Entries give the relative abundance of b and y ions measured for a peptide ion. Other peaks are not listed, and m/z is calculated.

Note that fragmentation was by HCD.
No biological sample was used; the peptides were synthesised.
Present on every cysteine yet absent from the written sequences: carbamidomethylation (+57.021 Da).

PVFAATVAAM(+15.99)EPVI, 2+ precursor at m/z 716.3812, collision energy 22
328.22/1.000 = y3
1104.54/0.930 = b11
197.13/0.320 = b2
746.38/0.290 = y7
686.39/0.250 = b7
757.42/0.250 = b8
587.32/0.230 = b6
675.34/0.190 = y6
828.46/0.180 = b9
457.27/0.170 = y4
486.27/0.170 = b5
975.50/0.170 = b10
415.23/0.100 = b4
604.30/0.090 = y5
1300.66/0.080 = b13
231.17/0.060 = y2
344.20/0.060 = b3
845.44/0.060 = y8
132.10/0.050 = y1
1017.53/0.040 = y10

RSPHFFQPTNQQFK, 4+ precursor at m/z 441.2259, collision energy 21
450.73/1.000 = b7++
664.34/0.704 = y5
366.85/0.338 = b9+++
431.72/0.141 = y7++
550.30/0.113 = y4
386.70/0.099 = b6++
569.29/0.099 = y9++
147.11/0.085 = y1
313.16/0.085 = b5++
422.24/0.085 = y3
239.63/0.070 = b4++
294.18/0.056 = y2
447.55/0.056 = b11+++
478.25/0.042 = b4
549.78/0.042 = b9++
765.39/0.042 = y6
900.45/0.042 = b7
300.82/0.028 = b7+++
606.80/0.028 = b10++
625.32/0.028 = b5
332.67/0.014 = y5++
670.83/0.014 = b11++
772.39/0.014 = b6

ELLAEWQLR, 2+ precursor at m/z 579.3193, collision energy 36
802.42/1.000 = y6
602.34/0.630 = y4
731.38/0.590 = y5
915.50/0.560 = y7
243.13/0.410 = b2
175.12/0.200 = y1
416.26/0.150 = y3
288.20/0.100 = y2
356.22/0.050 = b3
427.26/0.010 = b4
1028.59/0.010 = y8

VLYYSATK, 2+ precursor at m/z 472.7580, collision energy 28
732.36/1.000 = y6
213.16/0.260 = b2
569.29/0.200 = y5
845.44/0.200 = y7
406.23/0.120 = y4
248.16/0.050 = y2
319.20/0.040 = y3
366.68/0.030 = y6++
376.22/0.020 = b3
147.11/0.010 = y1
423.22/0.010 = y7++

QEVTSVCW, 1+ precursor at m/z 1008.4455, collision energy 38
258.11/1.000 = b2
357.18/0.520 = b3
365.13/0.500 = y2
205.10/0.060 = y1
458.22/0.040 = b4
545.26/0.040 = b5